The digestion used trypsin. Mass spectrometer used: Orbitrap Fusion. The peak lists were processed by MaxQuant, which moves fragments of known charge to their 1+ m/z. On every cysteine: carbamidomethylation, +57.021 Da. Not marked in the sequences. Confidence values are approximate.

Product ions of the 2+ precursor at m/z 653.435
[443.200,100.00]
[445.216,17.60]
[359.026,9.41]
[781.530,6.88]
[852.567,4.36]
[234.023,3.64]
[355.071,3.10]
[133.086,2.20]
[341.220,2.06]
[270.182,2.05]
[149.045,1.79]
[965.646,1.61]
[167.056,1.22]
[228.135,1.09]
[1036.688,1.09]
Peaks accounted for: {"781.530": "y7", "852.567": "y8", "965.646": "y9", "1036.688": "y10", "270.182": "b3", "341.220": "b4"}
Best match: LGVALAPLLLGLR (prob. 90%)
Formula: C62H112N16O14
Monoisotopic mass: 1304.8544 Da
Intensity explained: 11%
Observed mass: 1304.855 Da
Residues the ladder does not order: L1-V3, P7-R13